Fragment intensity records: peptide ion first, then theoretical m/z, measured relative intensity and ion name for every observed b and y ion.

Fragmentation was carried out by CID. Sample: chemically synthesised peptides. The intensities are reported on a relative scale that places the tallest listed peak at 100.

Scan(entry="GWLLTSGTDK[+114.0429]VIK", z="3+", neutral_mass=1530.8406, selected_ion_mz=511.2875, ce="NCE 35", mass_to_charge=[244.108, 357.192, 437.753, 470.276, 481.269, 531.793, 588.335, 636.833, 644.877, 658.356], h=[18.0, 6.0, 1.0, 2.0, 3.0, 11.0, 26.0, 2.0, 100.0, 5.0], annotation=["b2", "b3", "y7 2+", "b4", "y8 2+", "y9 2+", "y10 2+", "b11 2+", "y11 2+", "b6"])

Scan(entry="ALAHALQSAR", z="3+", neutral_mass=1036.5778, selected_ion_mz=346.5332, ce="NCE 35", mass_to_charge=[175.119, 185.128, 231.127, 232.634, 246.156, 287.669, 289.176, 323.188, 333.188, 353.206, 391.717, 393.224, 396.722, 427.236, 461.247, 464.262, 483.778, 577.346, 645.368], h=[4.0, 18.0, 3.0, 3.0, 4.0, 1.0, 8.0, 3.0, 25.0, 4.0, 2.0, 2.0, 2.0, 100.0, 19.0, 3.0, 10.0, 3.0, 2.0], annotation=["y1", "b2", "y4 2+", "b5 2+", "y2", "y5 2+", "b6 2+", "y6 2+", "y3", "b7 2+", "y7 2+", "b4", "b8 2+", "y8 2+", "y4", "b5", "y9 2+", "b6", "y6"])

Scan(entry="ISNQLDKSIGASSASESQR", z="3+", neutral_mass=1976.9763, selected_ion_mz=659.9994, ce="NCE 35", mass_to_charge=[303.178, 382.680, 390.210, 426.196, 443.225, 443.735, 461.715, 490.226, 500.277, 519.252, 528.788, 546.768, 556.309, 564.306, 590.284, 606.284, 607.822, 651.338, 654.331, 671.336, 677.321, 686.857, 711.845, 730.373, 764.353, 768.387, 794.894, 799.431, 832.416, 838.410, 851.385, 886.463, 889.437, 902.440, 922.422, 932.953, 979.444, 999.547, 1056.568, 1127.605, 1214.638], h=[7.6, 1.5, 28.8, 7.6, 4.5, 4.5, 1.5, 9.1, 7.6, 31.8, 4.5, 3.0, 7.6, 21.2, 6.1, 100.0, 57.6, 37.9, 10.6, 4.5, 86.4, 27.3, 10.6, 25.8, 37.9, 9.1, 33.3, 4.5, 3.0, 15.1, 31.8, 6.1, 6.1, 21.2, 4.5, 3.0, 21.2, 13.6, 3.0, 7.6, 3.0], annotation=["y2", "y7 2+", "y3", "y8 2+", "b4", "b8 2+", "y9 2+", "y10 2+", "b9 2+", "y4", "b10 2+", "y11 2+", "b5", "b11 2+", "y12 2+", "y5", "b12 2+", "b13 2+", "y13 2+", "b6", "y6", "b14 2+", "y14 2+", "b15 2+", "y7", "y15 2+", "b16 2+", "b7", "y16 2+", "b17 2+", "y8", "b8", "y17 2+", "b18 2+", "y9", "y18 2+", "y10", "b9", "b10", "b11", "b12"])

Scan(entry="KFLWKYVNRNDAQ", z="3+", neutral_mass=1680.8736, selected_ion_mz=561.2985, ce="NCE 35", mass_to_charge=[218.114, 276.171, 389.255, 447.183, 483.284, 490.233, 540.305, 575.334, 603.284, 618.356, 647.320, 675.378, 703.429, 717.327, 732.891, 768.410, 777.397, 816.396, 979.459, 1107.554], h=[3.1, 2.1, 2.1, 1.0, 7.3, 3.1, 4.2, 3.1, 2.1, 1.0, 9.4, 2.1, 31.2, 12.5, 15.6, 35.4, 100.0, 7.3, 8.3, 1.0], annotation=["y2", "b2", "b3", "y4", "b7 2+", "y8 2+", "b8 2+", "b4", "y5", "b9 2+", "y10 2+", "b10 2+", "b5", "y6", "b11 2+", "b12 2+", "y12 2+", "y7", "y8", "y9"])

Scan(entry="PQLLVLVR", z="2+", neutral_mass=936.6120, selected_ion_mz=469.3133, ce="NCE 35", mass_to_charge=[175.119, 226.119, 274.187, 339.203, 387.271, 420.787, 452.287, 486.340, 551.355, 599.424, 664.439, 712.508, 763.508, 840.567], h=[4.0, 44.0, 5.0, 26.0, 16.0, 3.0, 12.0, 25.0, 6.0, 46.0, 4.0, 100.0, 3.0, 11.0], annotation=["y1", "b2", "y2", "b3", "y3", "y7 2+", "b4", "y4", "b5", "y5", "b6", "y6", "b7", "y7"])

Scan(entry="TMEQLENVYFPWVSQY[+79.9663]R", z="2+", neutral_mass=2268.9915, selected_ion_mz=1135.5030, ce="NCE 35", mass_to_charge=[490.197, 603.281, 633.239, 732.308, 846.366, 918.387, 945.435, 954.938, 1015.440, 1019.459, 1084.979, 1108.498, 1162.508, 1255.566, 1325.571, 1352.619, 1424.640, 1538.698, 1637.767, 1667.725, 1724.799, 1780.809, 1852.857], h=[1.0, 2.0, 31.0, 7.0, 2.0, 6.0, 25.0, 2.0, 100.0, 3.0, 2.0, 24.0, 48.0, 40.0, 49.0, 2.0, 7.0, 12.0, 19.0, 3.0, 1.0, 2.0, 2.0], annotation=["b4", "b5", "y4", "y5", "b7", "y6", "b8", "y14 2+", "y7", "y15 2+", "y16 2+", "b9", "y8", "b10", "y9", "b11", "y10", "b12", "b13", "y12", "b14", "y13", "b15"])

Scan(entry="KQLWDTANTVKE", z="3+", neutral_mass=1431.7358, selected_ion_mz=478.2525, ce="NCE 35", mass_to_charge=[148.060, 276.155, 278.666, 295.661, 331.179, 336.179, 370.245, 375.224, 381.703, 386.703, 422.222, 439.217, 529.767, 532.256, 556.324, 579.301, 588.798, 590.314, 643.349, 652.828, 661.352, 671.351, 772.399, 843.436, 957.479, 1157.595], h=[16.7, 9.4, 1.0, 8.3, 4.2, 3.1, 6.2, 9.4, 4.2, 14.6, 28.1, 3.1, 7.3, 4.2, 6.2, 11.5, 3.1, 33.3, 100.0, 28.1, 5.2, 7.3, 11.5, 7.3, 2.1, 4.2], annotation=["y1", "y2", "b4 2+", "y5 2+", "y6 2+", "b5 2+", "b3", "y3", "y7 2+", "b6 2+", "b7 2+", "y8 2+", "b9 2+", "y9 2+", "b4", "b10 2+", "y10 2+", "y5", "b11 2+", "y11 2+", "y6", "b5", "b6", "b7", "b8", "b10"])

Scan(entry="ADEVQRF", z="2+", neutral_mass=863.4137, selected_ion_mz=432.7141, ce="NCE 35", mass_to_charge=[166.086, 187.071, 316.114, 322.187, 339.682, 350.175, 397.196, 415.182, 450.246, 543.241, 549.314, 678.357, 699.342, 793.384], h=[20.0, 33.0, 28.0, 42.0, 14.0, 41.0, 28.0, 66.0, 100.0, 10.0, 47.0, 44.0, 26.0, 3.0], annotation=["y1", "b2", "b3", "y2", "y5 2+", "b6 2+", "y6 2+", "b4", "y3", "b5", "y4", "y5", "b6", "y6"])

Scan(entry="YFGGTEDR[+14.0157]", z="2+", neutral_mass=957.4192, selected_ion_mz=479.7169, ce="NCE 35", mass_to_charge=[304.162, 311.139, 368.160, 398.185, 425.182, 433.204, 534.252, 591.273, 648.295, 770.299, 795.363], h=[2.0, 35.0, 4.0, 3.0, 2.0, 3.0, 3.0, 6.0, 100.0, 1.0, 5.0], annotation=["y2", "b2", "b3", "y7 2+", "b4", "y3", "y4", "y5", "y6", "b7", "y7"])

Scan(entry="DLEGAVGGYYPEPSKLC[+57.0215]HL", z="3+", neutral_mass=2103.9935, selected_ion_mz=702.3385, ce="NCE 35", mass_to_charge=[229.118, 358.161, 415.182, 427.731, 486.219, 540.779, 542.276, 585.288, 622.311, 642.309, 670.370, 732.353, 760.864, 810.398, 845.917, 854.455, 862.394, 874.427, 918.927, 938.949, 987.457, 1025.457], h=[5.0, 4.0, 2.0, 2.0, 10.0, 5.0, 1.0, 16.0, 7.0, 7.0, 2.0, 26.0, 100.0, 55.0, 11.0, 2.0, 2.0, 65.0, 1.0, 83.0, 3.0, 1.0], annotation=["b2", "b3", "b4", "y7 2+", "b5", "y9 2+", "y4", "b6", "y10 2+", "b7", "y5", "y12 2+", "y13 2+", "y14 2+", "y15 2+", "y7", "b9", "y16 2+", "b17 2+", "y17 2+", "b18 2+", "b10"])

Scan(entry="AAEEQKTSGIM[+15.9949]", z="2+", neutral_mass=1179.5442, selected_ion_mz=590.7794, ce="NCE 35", mass_to_charge=[166.053, 272.124, 279.137, 336.159, 390.700, 401.167, 423.191, 451.714, 455.221, 508.256, 519.742, 524.238, 529.225, 555.261, 652.333, 657.320, 758.368, 780.392, 845.400, 902.421, 909.435, 1015.505, 1038.477], h=[4.0, 12.0, 11.0, 22.0, 3.0, 23.0, 29.0, 1.0, 3.0, 6.0, 38.0, 34.0, 36.0, 13.0, 65.0, 19.0, 23.0, 53.0, 31.0, 12.0, 38.0, 100.0, 8.0], annotation=["y1", "b3", "y2", "y3", "y7 2+", "b4", "y4", "b9 2+", "y8 2+", "b10 2+", "y9 2+", "y5", "b5", "y10 2+", "y6", "b6", "b7", "y7", "b8", "b9", "y8", "b10", "y9"])